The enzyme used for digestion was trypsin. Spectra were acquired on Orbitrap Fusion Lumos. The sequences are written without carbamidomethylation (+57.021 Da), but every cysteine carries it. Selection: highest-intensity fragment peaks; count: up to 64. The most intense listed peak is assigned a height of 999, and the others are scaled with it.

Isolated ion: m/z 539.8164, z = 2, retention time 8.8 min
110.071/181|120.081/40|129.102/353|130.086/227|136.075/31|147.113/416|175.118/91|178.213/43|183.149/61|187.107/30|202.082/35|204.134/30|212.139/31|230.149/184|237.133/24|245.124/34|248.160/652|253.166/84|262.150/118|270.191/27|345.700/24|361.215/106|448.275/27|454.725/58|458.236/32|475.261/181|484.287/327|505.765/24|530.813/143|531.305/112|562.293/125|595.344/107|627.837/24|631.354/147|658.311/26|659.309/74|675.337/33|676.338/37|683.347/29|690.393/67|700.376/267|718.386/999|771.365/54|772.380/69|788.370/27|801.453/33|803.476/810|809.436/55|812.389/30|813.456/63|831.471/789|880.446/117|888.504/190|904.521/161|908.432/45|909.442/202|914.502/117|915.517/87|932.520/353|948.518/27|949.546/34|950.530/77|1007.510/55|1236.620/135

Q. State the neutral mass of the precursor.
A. In daltons, 1077.618, from (m/z − 1.00728) × 2.

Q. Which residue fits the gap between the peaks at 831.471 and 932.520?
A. A residue mass of 101.048, that of threonine (T), matches the observed gap of 101.049.

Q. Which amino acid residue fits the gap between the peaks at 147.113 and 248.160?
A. Here the gap is 101.047, a match for threonine (T) with its residue mass of 101.048.

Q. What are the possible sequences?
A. IRVDFSITK
Match confidence: 99%

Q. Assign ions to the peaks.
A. 120.08 imm. F, 129.10 y(1)-H2O, 130.09 y(1)-NH3, 147.11 y(1), 230.15 y(2)-H2O, 248.16 y(2), 253.17 b(2)-NH3, 270.19 b(2), 448.28 y(4), 484.29 b(4), 530.81 precursor-H2O++, 531.31 precursor-NH3++, 595.34 y(5), 631.35 b(5), 690.39 a(6), 700.38 b(6)-H2O, 718.39 b(6), 803.48 a(7), 809.44 y(7), 813.46 b(7)-H2O, 831.47 b(7), 904.52 a(8), 914.50 b(8)-H2O, 932.52 b(8), 948.52 y(8)-NH3

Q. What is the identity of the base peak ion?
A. m/z 718.386: b(6), the first 6 residues (IRVDFS), charge 1+.

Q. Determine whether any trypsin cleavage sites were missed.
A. The number of missed sites is 1: after R2.